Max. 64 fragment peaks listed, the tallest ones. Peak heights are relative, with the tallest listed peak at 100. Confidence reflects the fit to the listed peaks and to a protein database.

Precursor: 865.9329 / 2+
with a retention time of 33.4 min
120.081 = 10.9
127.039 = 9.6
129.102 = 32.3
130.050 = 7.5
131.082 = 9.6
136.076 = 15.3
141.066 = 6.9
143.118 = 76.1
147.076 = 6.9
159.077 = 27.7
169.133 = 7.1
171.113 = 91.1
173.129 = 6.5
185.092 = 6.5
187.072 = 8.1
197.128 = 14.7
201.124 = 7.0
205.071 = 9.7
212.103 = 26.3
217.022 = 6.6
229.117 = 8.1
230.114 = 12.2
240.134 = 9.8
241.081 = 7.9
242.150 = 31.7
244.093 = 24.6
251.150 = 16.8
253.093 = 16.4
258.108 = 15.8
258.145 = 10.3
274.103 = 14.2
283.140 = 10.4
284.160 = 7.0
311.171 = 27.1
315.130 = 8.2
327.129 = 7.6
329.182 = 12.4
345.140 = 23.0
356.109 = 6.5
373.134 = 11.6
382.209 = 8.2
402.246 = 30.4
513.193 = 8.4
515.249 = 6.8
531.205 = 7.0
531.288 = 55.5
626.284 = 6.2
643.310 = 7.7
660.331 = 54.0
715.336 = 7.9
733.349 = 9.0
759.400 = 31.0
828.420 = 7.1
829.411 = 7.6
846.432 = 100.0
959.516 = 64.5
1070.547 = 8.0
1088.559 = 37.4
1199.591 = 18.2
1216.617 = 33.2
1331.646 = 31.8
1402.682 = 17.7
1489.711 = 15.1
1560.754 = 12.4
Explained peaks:
m/z 846.432: y7
m/z 171.113: b2
m/z 143.118: a2
m/z 959.516: y8
m/z 531.288: y4
m/z 660.331: y5
m/z 1088.559: y9
m/z 1216.617: y10
m/z 1331.646: y11
m/z 242.150: b3
m/z 759.400: y6
m/z 402.246: y3
m/z 159.077: AS internal
m/z 311.171: b4-H2O
m/z 212.103: ASA-H2O internal
m/z 244.093: DQ internal
m/z 345.140: ASAD internal
m/z 1199.591: y10-NH3
m/z 1402.682: y12
m/z 258.108: QE internal
m/z 1489.711: y13
m/z 274.103: SAD internal
m/z 329.182: b4
m/z 1560.754: y14
m/z 230.114: ASA internal
m/z 373.134: DQE internal
m/z 258.145: VAS internal
m/z 240.134: VAS-H2O internal
m/z 131.082: AS-CO internal
m/z 315.130: ADQ internal
m/z 382.209: b5-H2O
m/z 229.117: y2-NH3
m/z 187.072: AD internal
m/z 1070.547: y9-H2O
m/z 643.310: b7
m/z 829.411: y7-NH3
m/z 828.420: y7-H2O
m/z 201.124: LS internal
m/z 141.066: AS-H2O internal
m/z 515.249: b6
m/z 173.129: LS-CO internal
m/z 626.284: b7-NH3
Best match: AVASADQELSVEERNL (confidence 99%)
Elemental formula: C71H119N21O29; Calculated monoisotopic mass: 1729.8483 Da; Precursor mass error: +1.7 ppm; Backbone bonds with an ion: 12 of 15; Observed mass: 1729.851 Da; Peptide ends: one end was not made by the enzyme; Residues whose order the peaks leave open: A1-V2, R14-L16

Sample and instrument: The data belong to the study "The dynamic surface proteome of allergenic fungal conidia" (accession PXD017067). Recorded for this sample: organism: Alternaria alternata; material: resting conidia. Cleaved with trypsin. The experiment used Q Exactive as its mass spectrometer.